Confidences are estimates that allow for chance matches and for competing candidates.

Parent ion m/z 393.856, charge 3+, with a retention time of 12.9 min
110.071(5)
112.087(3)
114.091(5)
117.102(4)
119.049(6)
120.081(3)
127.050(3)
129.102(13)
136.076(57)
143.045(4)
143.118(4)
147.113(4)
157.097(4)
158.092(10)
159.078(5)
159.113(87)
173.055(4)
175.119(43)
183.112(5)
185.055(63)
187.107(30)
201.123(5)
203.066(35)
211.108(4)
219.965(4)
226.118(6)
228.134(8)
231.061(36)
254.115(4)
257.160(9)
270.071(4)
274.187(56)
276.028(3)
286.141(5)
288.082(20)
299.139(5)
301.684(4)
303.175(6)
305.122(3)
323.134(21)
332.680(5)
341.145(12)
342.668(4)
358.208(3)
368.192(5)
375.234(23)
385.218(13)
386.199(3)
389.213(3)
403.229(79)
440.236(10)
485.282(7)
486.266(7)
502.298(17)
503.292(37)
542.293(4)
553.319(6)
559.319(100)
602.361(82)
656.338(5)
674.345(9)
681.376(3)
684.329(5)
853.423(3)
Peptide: YYGDQLHQR
Posterior probability: 90%
PTMs: none | Chemical formula: C52H74N16O16 | Calculated monoisotopic mass: 1178.5469 Da | Cleavages seen: 6 of 8 | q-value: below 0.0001
Annotation:
136.076 Y immonium
175.119 y1
440.236 y3
158.092 y1-NH3
553.319 y4
303.175 y2
299.139 a2
332.680 y5-NH3++
110.071 H immonium
681.376 y5
853.423 y7
112.087 R-NH3 immonium

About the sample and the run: The digest was prepared with trypsin. These are HCD spectra acquired on Q Exactive.